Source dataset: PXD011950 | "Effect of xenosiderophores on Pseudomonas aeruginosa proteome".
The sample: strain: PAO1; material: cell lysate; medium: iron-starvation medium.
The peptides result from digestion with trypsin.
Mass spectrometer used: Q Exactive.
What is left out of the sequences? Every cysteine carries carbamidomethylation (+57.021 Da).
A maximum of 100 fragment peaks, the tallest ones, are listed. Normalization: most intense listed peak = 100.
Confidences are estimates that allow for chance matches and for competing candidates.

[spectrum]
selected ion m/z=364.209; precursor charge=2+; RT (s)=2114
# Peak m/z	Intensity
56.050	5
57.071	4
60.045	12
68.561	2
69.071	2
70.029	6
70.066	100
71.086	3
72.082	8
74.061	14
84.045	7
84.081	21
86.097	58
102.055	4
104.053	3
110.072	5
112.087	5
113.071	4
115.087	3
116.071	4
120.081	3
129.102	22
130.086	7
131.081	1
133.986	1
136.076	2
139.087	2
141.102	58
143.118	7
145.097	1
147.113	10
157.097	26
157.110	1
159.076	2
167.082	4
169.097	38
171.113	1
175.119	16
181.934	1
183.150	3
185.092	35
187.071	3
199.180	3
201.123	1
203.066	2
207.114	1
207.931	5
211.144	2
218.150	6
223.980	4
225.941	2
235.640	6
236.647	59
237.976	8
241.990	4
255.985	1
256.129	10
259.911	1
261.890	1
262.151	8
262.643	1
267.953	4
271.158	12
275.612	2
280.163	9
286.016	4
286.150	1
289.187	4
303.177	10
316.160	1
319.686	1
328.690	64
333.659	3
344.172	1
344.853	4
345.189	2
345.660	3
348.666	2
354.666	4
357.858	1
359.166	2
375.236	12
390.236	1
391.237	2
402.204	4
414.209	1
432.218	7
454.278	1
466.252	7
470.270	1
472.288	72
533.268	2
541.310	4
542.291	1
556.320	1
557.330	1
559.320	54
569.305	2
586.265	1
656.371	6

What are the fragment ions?
y1+ 175.12, y2+ 262.15, y3+ 375.24, y4+ 472.29, y4++ 236.65, y5+ 559.32, y5++ 280.16, y6+ 656.37, y6++ 328.69, b2+ 169.10, b3+ 256.13, y1-H2O+ 157.11, y4-H2O+ 454.28, y5-H2O+ 541.31, y5-NH3+ 542.29, y5-H2O++ 271.16, y6-H2O++ 319.69, a2+ 141.10, internal-PS-CO 157.10, internal-PS-H2O 167.08, internal-PL-CO 183.15, internal-PS 185.09, internal-LS 201.12, internal-PL 211.14, S immonium 60.05, P immonium 70.07, L/I immonium 86.10, R-NH3 immonium 112.09

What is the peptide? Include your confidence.
APSPLSR
Estimated confidence: firm, 99%

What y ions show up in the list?
y1, y2, y3, y4, y5 and y6.

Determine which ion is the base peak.
The peak at m/z 70.066 is P immonium: the immonium ion of proline.